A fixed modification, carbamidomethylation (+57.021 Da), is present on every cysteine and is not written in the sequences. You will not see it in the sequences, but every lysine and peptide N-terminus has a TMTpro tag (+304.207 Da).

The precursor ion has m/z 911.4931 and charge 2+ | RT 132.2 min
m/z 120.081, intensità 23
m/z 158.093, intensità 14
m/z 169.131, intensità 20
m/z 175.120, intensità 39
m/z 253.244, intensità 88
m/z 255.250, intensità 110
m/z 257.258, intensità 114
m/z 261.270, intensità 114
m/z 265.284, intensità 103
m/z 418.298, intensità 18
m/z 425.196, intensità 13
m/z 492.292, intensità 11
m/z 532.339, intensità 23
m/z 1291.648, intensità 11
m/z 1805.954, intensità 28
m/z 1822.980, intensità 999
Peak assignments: 175.12 [y1], 120.08 [imm(F)], 532.34 [b2], 418.30 [b1], 158.09 [y1-17], 492.29 [y4]
Top candidate: INPVEFNPDFVAR
ID confidence: 0.90
Modifications: only the fixed ones
Formula: C78[13C]7H129N19[15N]2O23
Calculated mass: 1820.9746 Da
Error: -1.6 ppm
Intensity explained: 7%
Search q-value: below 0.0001
Observed mass: 1820.972 Da
Order not shown by the fragments: P3-D9, F10-A12

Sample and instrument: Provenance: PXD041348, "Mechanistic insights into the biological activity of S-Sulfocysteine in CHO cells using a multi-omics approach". The analysed material came from Cricetulus griseus. The sample: run type: fraction series; strain: CHO-K1 GS; material: cells; extract: tryptic peptides, high pH reversed-phase fraction; fraction: fraction 3. Proteins were subjected to digestion with trypsin. What were the spectra measured on? timsTOF Pro.